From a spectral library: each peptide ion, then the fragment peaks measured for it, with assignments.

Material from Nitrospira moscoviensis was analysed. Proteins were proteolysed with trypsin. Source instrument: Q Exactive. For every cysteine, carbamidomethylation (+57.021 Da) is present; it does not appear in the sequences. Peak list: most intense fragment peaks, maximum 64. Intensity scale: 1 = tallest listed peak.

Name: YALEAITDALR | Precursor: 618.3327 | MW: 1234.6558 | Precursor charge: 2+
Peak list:
86.097/0.96 <immonium L/I>
92.906/0.14
114.869/0.13
117.591/0.13
120.080/0.19
135.589/0.12
136.075/0.85 <immonium Y>
153.586/0.14
175.119/0.41 <y1>
193.359/0.14
207.112/0.75 <a2>
215.138/0.18 <internal IT>
235.106/1.00 <b2>
243.134/0.31 <internal LE>
255.007/0.13
301.024/0.19
314.168/0.24 <internal ALE>
317.869/0.14
359.237/0.37 <y3>
470.342/0.17
557.629/0.14
575.311/0.30 <y5>
607.091/0.15
688.395/0.26 <y6>
759.432/0.65 <y7>
888.465/0.32 <y8>
1001.543/0.41 <y9>
END
Assignment confidence: 0.99

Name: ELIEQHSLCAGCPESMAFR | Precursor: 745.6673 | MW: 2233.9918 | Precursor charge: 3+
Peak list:
158.091/0.03 <y1-NH3>
175.118/0.17 <y1>
197.127/0.08
199.107/0.11 <internal PE-CO>
204.078/0.03 <internal CA-CO>
215.138/0.37 <a2>
225.097/0.04 <internal HS>
225.122/0.04 <b2-H2O>
227.101/0.11 <internal PE>
232.073/0.04 <internal CA>
243.132/0.19 <b2>
258.107/0.11 <internal EQ>
279.132/0.28
289.095/0.05 <internal CAG>
305.159/0.03 <y2-NH3>
314.133/0.06 <internal PES>
322.185/0.03 <y2>
329.180/0.04
338.209/0.05 <b3-H2O>
357.176/0.04
393.223/0.05 <y3>
410.192/0.03 <y7-H2O 2+>
419.198/0.16 <y7 2+>
499.214/0.03 <y8 2+>
524.264/0.07 <y4>
549.277/0.03
567.288/0.03
577.271/0.04
595.282/0.04
608.795/0.04
611.294/0.37 <y5>
664.298/0.04
701.837/0.07
722.341/0.03
732.367/0.05 <b6-H2O>
740.336/0.15 <y6>
750.374/0.03 <b6>
755.318/0.03
770.369/0.14
801.380/0.05
819.393/0.11 <b7-H2O>
820.368/0.06
827.885/0.04
828.388/0.04
837.388/1.00 <y7>
883.365/0.03
884.419/0.05
914.473/0.06
915.456/0.03
932.481/0.09 <b8-H2O>
950.488/0.03 <b8>
997.423/0.09 <y8>
1001.504/0.06
1054.438/0.14 <y9>
1056.436/0.03
1092.521/0.05
1093.507/0.03
1125.473/0.08 <y10>
1220.572/0.06 <b11-H2O>
1238.570/0.05 <b11>
1285.518/0.05
1286.503/0.03
1398.583/0.05 <y12>
1485.618/0.04 <y13>
END
Assignment confidence: 0.99

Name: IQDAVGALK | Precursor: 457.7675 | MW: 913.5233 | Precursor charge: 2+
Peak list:
69.070/0.04
70.066/0.34
72.081/0.37 <immonium V>
72.474/0.03
74.060/0.03
84.045/0.09 <immonium Q-NH3>
84.081/0.13 <immonium K-NH3>
86.097/1.00 <immonium L/I>
101.071/0.06 <immonium Q>
101.107/0.03 <immonium K>
102.055/0.03
104.053/0.03
110.071/0.06
112.087/0.03
116.070/0.02
120.080/0.08
129.102/0.21 <y1-H2O>
130.086/0.06 <y1-NH3>
131.117/0.11
136.075/0.10
142.097/0.04
143.117/0.05 <internal AV-CO>
147.112/0.14 <y1>
153.102/0.03
157.133/0.07 <internal AL-CO>
158.091/0.05
159.091/0.03
169.133/0.04
171.112/0.03 <internal AV>
173.128/0.05
175.118/0.15
183.148/0.02
185.128/0.04 <internal AL>
185.164/0.07
197.128/0.06
201.104/0.03
201.123/0.08
204.134/0.03
212.020/0.03
213.159/0.03
225.122/0.03 <b2-NH3>
226.119/0.03
226.153/0.05
229.099/0.06
242.149/0.05 <b2>
244.164/0.34 <y5 2+>
245.125/0.03
257.160/0.07
260.195/0.05 <y2>
276.166/0.04
342.189/0.04
343.159/0.04 <internal DAVG>
388.252/0.07 <y4>
414.196/0.03 <internal QDAV>
439.264/0.03
454.189/0.03
487.318/0.03 <y5>
571.250/0.06
571.390/0.03
586.316/0.02
673.384/0.09 <y7>
701.390/0.04
717.351/0.02
784.411/0.03 <y8-NH3>
END
Assignment confidence: 0.98

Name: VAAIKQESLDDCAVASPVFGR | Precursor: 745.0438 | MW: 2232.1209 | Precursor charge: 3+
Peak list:
157.132/0.05
169.132/0.05 <internal PV-CO>
171.098/0.03
171.112/0.38 <b2>
173.127/0.03
175.118/0.08 <y1>
185.054/0.02
197.128/0.08 <internal PV>
229.117/0.02 <internal LD>
231.060/0.03 <internal DD>
232.073/0.03 <internal CA>
232.140/0.06 <y2>
242.149/0.28 <b3>
256.091/0.03
276.064/0.02 <internal DC>
282.071/0.03
284.161/0.03 <internal SPV>
288.167/0.05 <y5 2+>
300.081/0.07
319.174/0.04
327.238/0.09 <a4>
331.143/0.03 <internal CAV>
344.145/0.03 <internal LDD>
347.100/0.03 <internal DCA>
355.195/0.03 <internal VASP>
355.234/0.08 <b4>
362.179/0.06 <y3-NH3>
371.119/0.04
379.206/0.09 <y3>
386.200/0.02 <internal KQE>
391.091/0.03 <internal DDC>
473.235/0.03 <internal KQES>
478.273/0.06 <y4>
528.290/0.05 <b10 2+>
558.305/0.03 <y5-NH3>
575.327/0.42 <y5>
585.801/0.05 <b11 2+>
586.313/0.07
594.305/0.02
611.387/0.03 <b6>
620.311/0.05
662.359/0.46 <y6>
701.340/0.04 <b13 2+>
715.384/0.06 <y7-H2O>
733.395/1.00 <y7>
740.425/0.06 <b7>
809.442/0.03 <b8-H2O>
814.442/0.03 <y8-H2O>
816.369/0.04
827.455/0.06 <b8>
832.463/0.41 <y8>
885.396/0.02
903.497/0.21 <y9>
929.460/0.03
940.550/0.07 <b9>
1000.487/0.05
1017.504/0.03
1047.432/0.03
1055.564/0.04 <b10>
1063.532/0.04 <y10>
1069.514/0.04
1146.493/0.03
1170.586/0.06 <b11>
1401.650/0.03 <b13>
END
Assignment confidence: 0.99

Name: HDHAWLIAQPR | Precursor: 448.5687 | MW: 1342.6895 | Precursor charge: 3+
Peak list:
98.985/0.49
99.044/0.54
110.071/0.86 <immonium H>
117.589/0.22
120.081/0.71
129.102/0.74
130.065/0.34
130.086/0.20
147.112/0.23
159.090/1.00 <immonium W>
167.055/0.37
175.118/0.47 <y1>
204.134/0.37
209.050/0.30
223.064/0.28
224.063/0.22
225.042/0.35
236.880/0.18
253.092/0.19 <b2>
255.145/0.50 <y2-NH3>
270.489/0.17
272.171/0.31 <y2>
310.139/0.28
314.152/0.22
324.135/0.25 <b5 2+>
340.796/0.20
359.027/0.21
360.026/0.68
361.025/0.96
364.779/0.20
372.137/0.37 <b3-H2O>
430.086/0.20
461.187/0.48 <b4>
470.363/0.20
471.265/0.77 <y4>
584.344/0.48 <y5>
647.267/0.20 <b5>
697.428/0.22 <y6>
836.134/0.24
896.132/0.18
910.546/0.17
END
Assignment confidence: 0.99